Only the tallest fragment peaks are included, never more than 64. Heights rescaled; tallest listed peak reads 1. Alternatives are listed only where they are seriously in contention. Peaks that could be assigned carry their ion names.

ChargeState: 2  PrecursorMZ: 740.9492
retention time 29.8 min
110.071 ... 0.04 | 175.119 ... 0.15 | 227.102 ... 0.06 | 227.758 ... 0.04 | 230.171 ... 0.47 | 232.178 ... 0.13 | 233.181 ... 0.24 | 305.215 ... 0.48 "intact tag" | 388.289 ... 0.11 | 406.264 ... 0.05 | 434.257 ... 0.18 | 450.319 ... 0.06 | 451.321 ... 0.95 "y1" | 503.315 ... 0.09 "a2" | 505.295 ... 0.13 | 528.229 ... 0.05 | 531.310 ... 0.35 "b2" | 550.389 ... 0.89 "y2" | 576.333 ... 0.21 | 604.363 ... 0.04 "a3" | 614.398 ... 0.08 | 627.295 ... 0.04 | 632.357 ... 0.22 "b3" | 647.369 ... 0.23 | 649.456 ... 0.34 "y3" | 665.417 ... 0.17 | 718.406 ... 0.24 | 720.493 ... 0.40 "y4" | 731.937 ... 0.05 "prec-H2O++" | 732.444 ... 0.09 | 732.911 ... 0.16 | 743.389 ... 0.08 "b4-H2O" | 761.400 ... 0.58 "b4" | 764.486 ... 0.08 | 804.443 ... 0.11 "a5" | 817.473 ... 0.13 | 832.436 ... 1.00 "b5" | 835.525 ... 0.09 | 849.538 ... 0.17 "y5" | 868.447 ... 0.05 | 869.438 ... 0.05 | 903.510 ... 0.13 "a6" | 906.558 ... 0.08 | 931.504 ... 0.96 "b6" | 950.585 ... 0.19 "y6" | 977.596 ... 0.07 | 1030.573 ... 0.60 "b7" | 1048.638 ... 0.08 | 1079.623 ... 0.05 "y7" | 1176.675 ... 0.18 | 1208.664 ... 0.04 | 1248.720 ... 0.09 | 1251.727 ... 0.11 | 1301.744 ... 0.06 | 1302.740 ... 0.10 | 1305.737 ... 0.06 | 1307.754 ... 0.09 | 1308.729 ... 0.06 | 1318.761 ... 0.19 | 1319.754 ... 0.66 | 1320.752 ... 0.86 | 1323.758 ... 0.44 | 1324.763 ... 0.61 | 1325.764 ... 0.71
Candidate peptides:
* [TMTpro]-PETEAVVK[TMTpro]	99%
Modifications: a TMTpro tag on the N-terminus and a TMTpro tag on K8; Bond coverage: 7 of 7; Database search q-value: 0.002; Source protein: Spectrin beta chain, non-erythrocytic 1 (SPTBN1, Q01082); Residues: 1345-1352; Taxon: Homo sapiens; Observed mass: 1479.884 Da; Order not shown by the fragments: none

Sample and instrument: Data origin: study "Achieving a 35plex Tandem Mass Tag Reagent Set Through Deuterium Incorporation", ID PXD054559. This sample is of Homo sapiens origin. Sample conditions: material: cells. The proteins were cleaved with trypsin. These are HCD spectra.